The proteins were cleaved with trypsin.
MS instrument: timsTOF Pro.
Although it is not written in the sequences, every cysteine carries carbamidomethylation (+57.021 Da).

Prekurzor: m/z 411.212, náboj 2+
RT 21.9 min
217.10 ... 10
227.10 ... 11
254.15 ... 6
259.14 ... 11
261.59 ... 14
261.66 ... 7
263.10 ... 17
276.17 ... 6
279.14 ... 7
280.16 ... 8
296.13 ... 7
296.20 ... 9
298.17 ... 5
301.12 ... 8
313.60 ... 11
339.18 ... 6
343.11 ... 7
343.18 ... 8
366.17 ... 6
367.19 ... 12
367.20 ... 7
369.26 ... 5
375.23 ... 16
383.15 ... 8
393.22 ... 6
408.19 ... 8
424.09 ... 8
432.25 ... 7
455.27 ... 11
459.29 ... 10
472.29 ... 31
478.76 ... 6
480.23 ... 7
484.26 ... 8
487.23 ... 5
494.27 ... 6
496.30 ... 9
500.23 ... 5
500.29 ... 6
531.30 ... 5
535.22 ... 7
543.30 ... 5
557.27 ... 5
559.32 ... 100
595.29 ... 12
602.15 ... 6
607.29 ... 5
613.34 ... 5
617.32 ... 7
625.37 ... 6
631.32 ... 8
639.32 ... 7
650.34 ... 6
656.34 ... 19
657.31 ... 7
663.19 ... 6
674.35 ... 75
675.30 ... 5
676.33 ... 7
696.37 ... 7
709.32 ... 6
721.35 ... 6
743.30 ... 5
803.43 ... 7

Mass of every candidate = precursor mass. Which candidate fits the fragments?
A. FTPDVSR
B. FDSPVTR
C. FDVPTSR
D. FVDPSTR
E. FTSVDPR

B, sequence FDSPVTR. Matched b and y ions per candidate: 1 for A, 7 for B, 4 for C, 2 for D and 1 for E.

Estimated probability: 99%
Assignments: 276.17 y2 +TR; 375.23 y3 +V; 472.29 y4 +P; 559.32 y5 +S; 280.16 y5^2; 674.35 y6 +D; 263.10 b2 +FD; 259.14 y2-NH3; 455.27 y4-NH3; 656.34 y6-H2O; 657.31 y6-NH3; 298.17 internal PVT